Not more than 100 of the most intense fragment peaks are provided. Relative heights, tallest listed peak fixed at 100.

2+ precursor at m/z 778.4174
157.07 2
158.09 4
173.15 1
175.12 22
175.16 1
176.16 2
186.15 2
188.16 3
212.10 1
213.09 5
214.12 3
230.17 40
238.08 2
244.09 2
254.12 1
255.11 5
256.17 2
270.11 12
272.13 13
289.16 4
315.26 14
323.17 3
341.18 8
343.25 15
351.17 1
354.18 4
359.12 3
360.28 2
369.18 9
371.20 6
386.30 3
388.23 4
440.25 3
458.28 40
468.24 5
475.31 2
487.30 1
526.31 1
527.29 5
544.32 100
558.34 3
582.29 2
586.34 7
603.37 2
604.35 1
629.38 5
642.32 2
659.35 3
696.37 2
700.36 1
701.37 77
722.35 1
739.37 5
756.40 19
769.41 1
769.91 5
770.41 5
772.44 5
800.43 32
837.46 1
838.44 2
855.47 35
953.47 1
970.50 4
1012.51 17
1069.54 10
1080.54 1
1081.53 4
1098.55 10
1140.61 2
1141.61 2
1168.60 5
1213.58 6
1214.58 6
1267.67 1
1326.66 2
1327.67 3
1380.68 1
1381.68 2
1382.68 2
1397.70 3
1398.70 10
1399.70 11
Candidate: (tmt)-LDQDVPDGVVNR
ID confidence: near certain
Modifications: a TMT 6/10/11-plex tag on the N-terminus
Elemental formula: C63[13C]4H111N18[15N]O23
Calculated monoisotopic mass: 1554.8205 Da
Mass error: -0.1 ppm
Share of listed intensity explained: 87%
Neutral mass: 1554.820 Da
Stretches of unproven order: none
Peak annotations: 175.12 y1, 289.16 y2, 388.23 y3, 487.30 y4, 544.32 y5, 659.35 y6, 756.40 y7, 855.47 y8, 970.50 y9, 1098.55 y10, 1213.58 y11, 343.25 b1, 458.28 b2, 586.34 b3, 701.37 b4, 800.43 b5, 1012.51 b7, 1069.54 b8, 1168.60 b9, 1267.67 b10, 158.09 y1-NH3, 272.13 y2-NH3, 371.20 y3-NH3, 527.29 y5-NH3, 642.32 y6-NH3, 739.37 y7-NH3, 837.46 y8-H2O, 838.44 y8-NH3, 953.47 y9-NH3, 1080.54 y10-H2O, 1081.53 y10-NH3, 315.26 a1, 558.34 a3, 772.44 a5, 1140.61 a9, 769.41 prec-H2O++, 769.91 prec-NH3++, 213.09 internal PD, 214.12 internal VN, 244.09 internal DQ, 256.17 internal GVV, 270.11 internal PDG, 359.12 internal DQD, 369.18 internal VPDG, 468.24 internal PDGVV, 582.29 internal PDGVVN, 230.17 tag ion, 770.41 prec-NH3++ isotope, 1141.61 a9 isotope, 1214.58 y11 isotope

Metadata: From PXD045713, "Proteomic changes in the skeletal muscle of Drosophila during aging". The sample comes from Drosophila melanogaster. The sample: run type: fraction series; strain: w1118; material: thorax (skeletal muscle), male; mixed conditions: age 1 week and 8 weeks; fraction: 2. The sample was digested using trypsin. Instrument: Orbitrap Fusion, HCD.